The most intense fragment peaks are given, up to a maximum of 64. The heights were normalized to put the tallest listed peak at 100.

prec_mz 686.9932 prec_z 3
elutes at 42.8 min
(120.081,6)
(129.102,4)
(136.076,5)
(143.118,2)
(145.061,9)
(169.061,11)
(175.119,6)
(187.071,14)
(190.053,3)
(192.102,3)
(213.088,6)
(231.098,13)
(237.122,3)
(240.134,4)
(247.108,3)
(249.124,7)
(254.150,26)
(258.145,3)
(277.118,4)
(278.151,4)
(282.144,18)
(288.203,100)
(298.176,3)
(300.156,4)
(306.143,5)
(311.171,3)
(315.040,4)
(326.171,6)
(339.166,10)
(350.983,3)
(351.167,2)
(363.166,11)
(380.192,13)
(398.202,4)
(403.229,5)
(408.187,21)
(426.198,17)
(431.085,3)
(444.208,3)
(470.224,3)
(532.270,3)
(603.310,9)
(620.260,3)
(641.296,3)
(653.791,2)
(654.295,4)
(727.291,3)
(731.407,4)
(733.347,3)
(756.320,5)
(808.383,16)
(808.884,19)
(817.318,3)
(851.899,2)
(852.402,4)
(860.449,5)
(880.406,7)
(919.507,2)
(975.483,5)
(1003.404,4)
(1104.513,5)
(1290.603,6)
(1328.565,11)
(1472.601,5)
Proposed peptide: EGIGSPDIWEDEKAEDLR
Confidence: 99%
Monoisotopic mass: 2057.9542 Da; Error: +1.7 ppm; Share of listed intensity explained: 62%; From protein: Transcription factor AP-4 (TFAP4, Q01664); Observed mass: 2057.958 Da; Residues the ladder does not order: E1-G2, P6-I8
Annotated peaks: [(175.12, "y_1"), (288.20, "y_2"), (403.23, "y_3"), (532.27, "y_4"), (603.31, "y_5"), (731.41, "y_6"), (860.45, "y_7"), (975.48, "y_8"), (1104.51, "y_9"), (1290.60, "y_10"), (808.38, "y_13^2"), (851.90, "y_14^2"), (880.41, "y_15^2"), (187.07, "b_2"), (300.16, "b_3"), (444.21, "b_5"), (1328.57, "b_12"), (169.06, "b_2-H2O"), (282.14, "b_3-H2O"), (339.17, "b_4-H2O"), (426.20, "b_5-H2O"), (145.06, "internal GS"), (213.09, "internal PD"), (240.13, "internal EK-H2O"), (258.15, "internal EK"), (326.17, "internal PDI"), (641.30, "internal PDIWE"), (756.32, "internal PDIWED"), (808.88, "y_13^2 M+1")]

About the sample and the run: Sample from Homo sapiens. Acquired with HCD fragmentation.